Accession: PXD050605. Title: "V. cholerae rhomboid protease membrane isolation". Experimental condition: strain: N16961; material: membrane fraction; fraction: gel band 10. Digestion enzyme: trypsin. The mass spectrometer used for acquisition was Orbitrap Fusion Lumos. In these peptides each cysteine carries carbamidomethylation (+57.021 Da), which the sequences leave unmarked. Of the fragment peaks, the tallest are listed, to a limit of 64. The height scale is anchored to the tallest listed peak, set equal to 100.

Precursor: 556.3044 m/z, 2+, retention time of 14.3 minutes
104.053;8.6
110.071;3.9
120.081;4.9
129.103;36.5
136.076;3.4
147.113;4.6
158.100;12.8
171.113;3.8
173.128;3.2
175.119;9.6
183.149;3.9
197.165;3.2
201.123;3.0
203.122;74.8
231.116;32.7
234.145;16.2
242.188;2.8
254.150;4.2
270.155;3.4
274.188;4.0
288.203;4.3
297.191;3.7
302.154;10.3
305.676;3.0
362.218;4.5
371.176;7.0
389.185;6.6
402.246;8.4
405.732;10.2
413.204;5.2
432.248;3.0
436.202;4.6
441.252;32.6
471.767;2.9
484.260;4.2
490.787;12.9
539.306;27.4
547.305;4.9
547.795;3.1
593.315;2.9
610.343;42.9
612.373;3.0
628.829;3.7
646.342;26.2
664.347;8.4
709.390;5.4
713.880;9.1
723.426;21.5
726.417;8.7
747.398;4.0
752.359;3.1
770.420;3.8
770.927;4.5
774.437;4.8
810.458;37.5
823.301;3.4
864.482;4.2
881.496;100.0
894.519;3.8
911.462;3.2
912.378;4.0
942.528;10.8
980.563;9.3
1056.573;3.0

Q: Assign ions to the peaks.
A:
* 175.119 = y1
* 274.188 = y2
* 402.246 = y3
* 539.306 = y4
* 610.343 = y5
* 305.676 = y5(2+)
* 723.426 = y6
* 362.218 = y6(2+)
* 810.458 = y7
* 405.732 = y7(2+)
* 881.496 = y8
* 441.252 = y8(2+)
* 980.563 = y9
* 490.787 = y9(2+)
* 231.116 = b2
* 302.154 = b3
* 389.185 = b4
* 593.315 = y5-NH3
* 432.248 = y8-H2O(2+)
* 371.176 = b4-H2O
* 484.260 = b5-H2O
* 203.122 = a2
* 547.305 = parent-H2O(2+)
* 547.795 = parent-NH3(2+)
* 171.113 = internal-VA
* 173.128 = internal-SL-CO
* 201.123 = internal-SL
* 104.053 = immonium M
* 110.071 = immonium H

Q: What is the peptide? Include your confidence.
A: MVASLAHQVR - 0.99
Further peaks fit a co-eluting peptide: KLVAAENPAKPLSDSK [z=3] - y1 147.113, y2 234.145, b2 242.188, y4 436.202, b6 612.373, y6 646.342, b7 726.417, y7 774.437, y9 942.528, y10 1056.573